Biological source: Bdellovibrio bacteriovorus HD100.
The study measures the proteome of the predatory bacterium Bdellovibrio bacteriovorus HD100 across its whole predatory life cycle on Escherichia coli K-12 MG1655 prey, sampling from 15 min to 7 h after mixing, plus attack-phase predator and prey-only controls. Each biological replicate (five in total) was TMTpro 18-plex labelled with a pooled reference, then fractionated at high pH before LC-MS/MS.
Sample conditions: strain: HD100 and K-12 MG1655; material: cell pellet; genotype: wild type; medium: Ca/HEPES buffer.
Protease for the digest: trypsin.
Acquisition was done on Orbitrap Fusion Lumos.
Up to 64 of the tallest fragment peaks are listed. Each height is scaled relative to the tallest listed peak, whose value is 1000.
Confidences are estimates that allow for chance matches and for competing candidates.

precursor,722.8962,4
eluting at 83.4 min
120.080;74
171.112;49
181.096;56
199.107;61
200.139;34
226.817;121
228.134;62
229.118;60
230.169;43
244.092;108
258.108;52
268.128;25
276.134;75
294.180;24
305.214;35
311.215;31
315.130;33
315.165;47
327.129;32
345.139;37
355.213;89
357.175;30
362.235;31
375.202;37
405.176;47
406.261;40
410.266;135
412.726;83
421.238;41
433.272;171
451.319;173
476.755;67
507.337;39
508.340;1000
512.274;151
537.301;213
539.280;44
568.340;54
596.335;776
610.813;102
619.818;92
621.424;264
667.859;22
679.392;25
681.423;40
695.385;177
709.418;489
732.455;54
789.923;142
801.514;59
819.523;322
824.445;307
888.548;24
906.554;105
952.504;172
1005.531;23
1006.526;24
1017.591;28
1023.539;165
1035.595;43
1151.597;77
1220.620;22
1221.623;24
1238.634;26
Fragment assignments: 120.080 [immonium F] | 171.112 [internal IG] | 181.096 [internal PT-H2O] | 199.107 [internal PT] | 200.139 [internal LN-CO] | 228.134 [internal LN] | 229.118 [internal ID] | 244.092 [internal DQ] | 258.108 [internal QE] | 276.134 [internal FQ] | 305.214 [intact tag] | 311.215 [y3 2+] | 315.130 [internal DQA] | 315.165 [internal SLN] | 327.129 [internal QES-H2O] | 345.139 [internal QES] | 357.175 [internal IDQ] | 362.235 [b1] | 375.202 [internal NLF] | 405.176 [internal FQE] | 410.266 [y5 2+] | 433.272 [b2] | 451.319 [y1] | 508.340 [y2] | 568.340 [a3] | 596.335 [b3] | 621.424 [y3] | 681.423 [a4] | 709.418 [b4] | 801.514 [y5-H2O] | 819.523 [y5] | 824.445 [b5] | 888.548 [y6-H2O] | 906.554 [y6] | 952.504 [b6] | 1005.531 [b7-H2O] | 1006.526 [b7-H2O iso1] | 1017.591 [y7-H2O] | 1023.539 [b7] | 1035.595 [y7] | 1151.597 [b8] | 1220.620 [b9-H2O] | 1221.623 [b9-H2O iso1] | 1238.634 [b9]
Peptide: (+304.21)-GAYIDQAQSLNLFQESPTIGK(+304.21)
Chance of being right: 99%
Mods: a TMTpro tag on the N-terminus and a TMTpro tag on K21; Error: -0.7 ppm; Cleavages seen: 15 of 20; Protein's organism: Bdellovibrio bacteriovorus; Measured neutral mass: 2887.556 Da; Order not fixed by the main ion series: L10-Q14, P17-T18